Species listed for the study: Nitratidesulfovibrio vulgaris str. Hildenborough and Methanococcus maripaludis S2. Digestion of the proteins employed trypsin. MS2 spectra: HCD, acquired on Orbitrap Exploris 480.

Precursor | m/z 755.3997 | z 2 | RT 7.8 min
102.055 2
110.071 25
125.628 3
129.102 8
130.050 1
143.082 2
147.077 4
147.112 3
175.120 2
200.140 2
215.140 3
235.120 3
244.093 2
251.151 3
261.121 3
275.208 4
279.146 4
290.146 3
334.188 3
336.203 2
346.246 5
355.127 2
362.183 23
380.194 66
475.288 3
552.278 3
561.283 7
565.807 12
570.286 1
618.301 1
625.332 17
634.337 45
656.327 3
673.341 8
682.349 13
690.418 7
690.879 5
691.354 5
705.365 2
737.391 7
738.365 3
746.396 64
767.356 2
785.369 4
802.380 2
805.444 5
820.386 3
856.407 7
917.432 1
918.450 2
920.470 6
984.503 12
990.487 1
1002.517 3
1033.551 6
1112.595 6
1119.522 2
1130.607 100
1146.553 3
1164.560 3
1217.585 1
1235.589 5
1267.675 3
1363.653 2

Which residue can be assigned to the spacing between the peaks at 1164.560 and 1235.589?
The difference is 71.029, which corresponds to alanine (A), residue mass 71.037.

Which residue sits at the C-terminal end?
K, lysine.

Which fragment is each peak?
102.055 a1
110.071 imm(H)
129.102 y1-H2O
147.112 y1
200.140 int AK
215.140 a2
235.120 int HP
251.151 int IH
275.208 y2
346.246 y3
362.183 b3-H2O
380.194 b3
475.288 y4
565.807 y10^2
618.301 b11^2
625.332 y11-H2O^2
634.337 y11^2
656.327 int PLDDSK
673.341 b12-H2O^2
682.349 b12^2
690.418 y6
690.879 y12^2
705.365 b6
746.396 precursor-H2O^2
802.380 b7-H2O
805.444 y7
820.386 b7
920.470 y8
1033.551 y9
1112.595 y10-H2O
1130.607 y10
1146.553 b10-H2O
1164.560 b10
1217.585 b11-H2O
1235.589 b11
1267.675 y11

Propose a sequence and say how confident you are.
EIHPLDDSKEAKK, very high

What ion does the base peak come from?
m/z 1130.607 is y10: the last 10 residues (PLDDSKEAKK), charge 1+.

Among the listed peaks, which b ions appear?
b3, b6, b7, b10, b11 and b12.

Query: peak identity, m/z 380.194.
Peak m/z 380.194 -> b3: the first 3 residues (EIH), charge 1+.